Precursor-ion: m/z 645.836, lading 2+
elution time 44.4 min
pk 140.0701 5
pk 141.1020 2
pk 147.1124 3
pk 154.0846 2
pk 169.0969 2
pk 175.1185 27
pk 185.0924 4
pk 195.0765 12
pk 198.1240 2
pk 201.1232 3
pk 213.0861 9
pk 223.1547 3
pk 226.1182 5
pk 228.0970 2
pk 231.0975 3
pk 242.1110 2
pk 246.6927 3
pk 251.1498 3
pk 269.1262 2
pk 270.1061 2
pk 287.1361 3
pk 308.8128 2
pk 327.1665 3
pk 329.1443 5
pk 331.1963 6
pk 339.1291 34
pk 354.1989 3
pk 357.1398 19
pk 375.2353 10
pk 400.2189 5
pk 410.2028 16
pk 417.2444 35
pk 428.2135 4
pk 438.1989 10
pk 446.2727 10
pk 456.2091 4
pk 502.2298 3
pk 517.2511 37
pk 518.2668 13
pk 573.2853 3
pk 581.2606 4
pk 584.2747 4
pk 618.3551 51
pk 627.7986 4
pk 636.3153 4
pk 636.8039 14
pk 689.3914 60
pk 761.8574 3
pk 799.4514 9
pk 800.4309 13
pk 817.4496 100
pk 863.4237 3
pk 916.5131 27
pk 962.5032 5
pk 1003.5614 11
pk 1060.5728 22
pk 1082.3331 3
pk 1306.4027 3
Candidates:
1. ETGSVQATAATVR | confident, 99%
Formula: C52H91N17O21
Bond coverage: 9 of 12
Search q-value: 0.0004
Source protein: Trophinin (AABR07037520.1, M0R5Z6)
Location: 228-240
Species: Rattus norvegicus
Observed mass: 1289.657 Da
Explained peaks:
y1 175.1185
y3 375.2353
y4 446.2727
y6 618.3551
y7 689.3914
y8 817.4496
y9 916.5131
y10 1003.5614
y11 1060.5728
b2 231.0975
y8-NH3 800.4309
y8-H2O++ 400.2189
b2-H2O 213.0861
b3-H2O 270.1061
b4-H2O 357.1398
b5-H2O 456.2091
internal TV 201.1232

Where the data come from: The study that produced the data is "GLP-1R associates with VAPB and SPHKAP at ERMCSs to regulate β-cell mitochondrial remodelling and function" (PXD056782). Material from Rattus norvegicus was analysed. The proteins underwent trypsin digestion. Fragmentation: HCD; instrument: Q Exactive.